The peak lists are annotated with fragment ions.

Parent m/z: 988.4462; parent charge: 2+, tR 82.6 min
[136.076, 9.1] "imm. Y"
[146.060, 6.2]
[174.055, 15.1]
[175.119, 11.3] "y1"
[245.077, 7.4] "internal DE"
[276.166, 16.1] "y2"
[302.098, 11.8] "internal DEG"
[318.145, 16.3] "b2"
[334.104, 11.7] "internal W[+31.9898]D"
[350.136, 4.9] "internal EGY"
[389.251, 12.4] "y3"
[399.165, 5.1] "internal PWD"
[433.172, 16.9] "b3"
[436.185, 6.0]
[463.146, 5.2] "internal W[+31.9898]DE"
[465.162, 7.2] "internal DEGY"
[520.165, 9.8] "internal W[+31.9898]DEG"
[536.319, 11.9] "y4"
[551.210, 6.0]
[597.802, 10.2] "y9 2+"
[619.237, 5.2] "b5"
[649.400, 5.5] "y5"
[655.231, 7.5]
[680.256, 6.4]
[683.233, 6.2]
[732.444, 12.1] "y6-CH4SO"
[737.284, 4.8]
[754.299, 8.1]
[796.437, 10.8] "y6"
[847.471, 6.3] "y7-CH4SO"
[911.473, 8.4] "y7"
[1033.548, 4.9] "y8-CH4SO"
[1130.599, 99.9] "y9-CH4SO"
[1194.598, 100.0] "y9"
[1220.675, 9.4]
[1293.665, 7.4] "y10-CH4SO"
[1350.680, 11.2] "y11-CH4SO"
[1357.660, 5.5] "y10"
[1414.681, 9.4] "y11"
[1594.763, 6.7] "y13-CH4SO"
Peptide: VW[+31.9898]DEGYPWDM[+15.9949]LFITR (90%)
Modified residues: dioxidation on W2 and oxidation on M10; Mass error: -2.2 ppm; Intensity explained: 86%; Bonds covered: 12 of 14; Source protein: Flavin-containing monooxygenase 3 (FMO3, Q8HYJ9); Residues: 224-238; Organism: Bos taurus; Precursor neutral mass: 1974.878 Da

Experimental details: The sample originates from Bos taurus. The sample: strain: German Holstein; material: kidney cortex and medulla; medium: total mixed ration, 15% crude protein. Digestion enzyme: trypsin. Mass spectrometer: Q Exactive HF.